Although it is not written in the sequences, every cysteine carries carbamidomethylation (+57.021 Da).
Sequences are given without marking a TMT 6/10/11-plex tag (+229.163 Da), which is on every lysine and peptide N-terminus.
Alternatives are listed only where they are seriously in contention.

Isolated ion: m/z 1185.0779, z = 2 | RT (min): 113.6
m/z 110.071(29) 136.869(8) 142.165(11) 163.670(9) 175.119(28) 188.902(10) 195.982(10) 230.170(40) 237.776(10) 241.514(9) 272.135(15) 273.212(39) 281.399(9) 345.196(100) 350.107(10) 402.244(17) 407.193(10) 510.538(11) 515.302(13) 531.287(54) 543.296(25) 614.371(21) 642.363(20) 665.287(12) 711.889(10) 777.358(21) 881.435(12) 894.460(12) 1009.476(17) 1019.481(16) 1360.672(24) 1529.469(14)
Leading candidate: DPTVHDDVLELEMDELNR (confidence 99%)
Formula: C97[13C]4H162N25[15N]O37S
Theoretical neutral mass: 2368.1419 Da
Matched intensity: 70%
Bond coverage: 9 of 17
Source protein: DNA-dependent protein kinase catalytic subunit (PRKDC, P78527)
Organism: Homo sapiens
Precursor neutral mass: 2368.141 Da
Ion assignments: {"345.196": "b1", "531.287": "y4", "230.170": "whole tag", "110.071": "immonium H", "175.119": "y1", "543.296": "b3", "1360.672": "y11", "614.371": "a4", "777.358": "y6", "642.363": "b4", "1009.476": "b7", "402.244": "y3", "1019.481": "y8", "272.135": "y2-NH3", "515.302": "a3", "665.287": "internal PTVHDD"}

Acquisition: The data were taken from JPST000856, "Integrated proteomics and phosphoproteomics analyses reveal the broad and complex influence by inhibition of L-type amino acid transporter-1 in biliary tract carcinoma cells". The sample was obtained from Homo sapiens. The sample: strain: KKU-100; material: biliary tract cancer cells; extract: whole proteome. Digestion: trypsin. MS/MS acquired on Q Exactive.